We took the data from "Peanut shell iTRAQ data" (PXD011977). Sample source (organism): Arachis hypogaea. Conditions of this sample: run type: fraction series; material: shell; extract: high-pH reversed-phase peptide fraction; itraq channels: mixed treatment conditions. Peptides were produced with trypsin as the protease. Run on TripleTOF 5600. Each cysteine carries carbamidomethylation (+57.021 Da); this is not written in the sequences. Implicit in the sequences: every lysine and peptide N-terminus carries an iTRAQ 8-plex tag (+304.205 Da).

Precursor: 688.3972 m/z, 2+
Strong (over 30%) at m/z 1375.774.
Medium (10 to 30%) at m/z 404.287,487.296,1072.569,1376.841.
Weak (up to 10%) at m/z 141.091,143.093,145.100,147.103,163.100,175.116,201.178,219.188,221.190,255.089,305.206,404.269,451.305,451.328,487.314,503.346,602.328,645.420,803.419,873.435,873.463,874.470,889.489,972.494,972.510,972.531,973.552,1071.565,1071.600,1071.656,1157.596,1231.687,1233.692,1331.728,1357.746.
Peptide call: VVAAEDGIAAR - 0.99
Modified residues: only the fixed ones
Chemical formula: C52[13C]7H102N17[15N]O19
Monoisotopic mass: 1374.7774 Da
Precursor error: +1.8 ppm
Bond coverage: 6 of 10
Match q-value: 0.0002
Order taken from the database: G7-A10
Matched peaks: y1 at 175.116 | b1 at 404.287 | y5 at 487.296 | b2 at 503.346 | y6 at 602.328 | b4 at 645.420 | y9 at 873.435 | b6 at 889.489 | y10 at 972.510 | parent at 1375.774